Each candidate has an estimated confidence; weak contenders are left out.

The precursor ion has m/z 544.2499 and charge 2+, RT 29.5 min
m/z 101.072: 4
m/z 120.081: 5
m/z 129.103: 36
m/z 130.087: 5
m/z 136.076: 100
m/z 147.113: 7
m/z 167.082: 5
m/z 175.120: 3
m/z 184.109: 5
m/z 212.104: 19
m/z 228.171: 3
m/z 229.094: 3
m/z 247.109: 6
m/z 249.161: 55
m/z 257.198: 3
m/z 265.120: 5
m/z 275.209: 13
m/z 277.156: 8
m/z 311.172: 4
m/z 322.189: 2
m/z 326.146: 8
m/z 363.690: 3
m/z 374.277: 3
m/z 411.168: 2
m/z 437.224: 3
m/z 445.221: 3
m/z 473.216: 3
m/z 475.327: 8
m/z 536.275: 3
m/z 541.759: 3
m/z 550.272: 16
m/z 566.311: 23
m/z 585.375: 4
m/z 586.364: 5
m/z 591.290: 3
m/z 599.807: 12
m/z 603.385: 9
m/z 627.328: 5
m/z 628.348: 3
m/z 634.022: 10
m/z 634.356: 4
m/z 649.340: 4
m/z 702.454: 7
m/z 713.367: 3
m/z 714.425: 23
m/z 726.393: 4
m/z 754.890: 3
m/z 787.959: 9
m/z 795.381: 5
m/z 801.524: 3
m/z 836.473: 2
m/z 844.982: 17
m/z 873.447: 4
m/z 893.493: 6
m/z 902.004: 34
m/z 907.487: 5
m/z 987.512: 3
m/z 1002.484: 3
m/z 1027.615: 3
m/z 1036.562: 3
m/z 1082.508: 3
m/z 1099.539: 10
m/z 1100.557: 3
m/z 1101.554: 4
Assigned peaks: 175.12 -> y1 +R | 322.19 -> y2 +F | 566.31 -> y4 +PF | 795.38 -> y6 +ND | 265.12 -> a2 | 120.08 -> immonium F | 136.08 -> immonium Y
Suggested sequence: EYNDPFFR
How sure: about even

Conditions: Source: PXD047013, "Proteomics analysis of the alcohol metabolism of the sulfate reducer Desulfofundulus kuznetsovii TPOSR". The sample comes from Desulfofundulus sp. TPOSR. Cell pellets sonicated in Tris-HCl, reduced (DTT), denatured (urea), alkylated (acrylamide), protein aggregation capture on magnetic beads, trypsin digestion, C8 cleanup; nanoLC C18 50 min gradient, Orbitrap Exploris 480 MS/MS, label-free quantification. Experimental condition: strain: TPOSR (DSM 110707); genome: GCF_011393055.1; material: cells; treatment: lactate (20 mM) as electron donor; time: mid-exponential phase. Proteins were digested with trypsin. The spectra come from Orbitrap Exploris 480, and fragmentation was by HCD.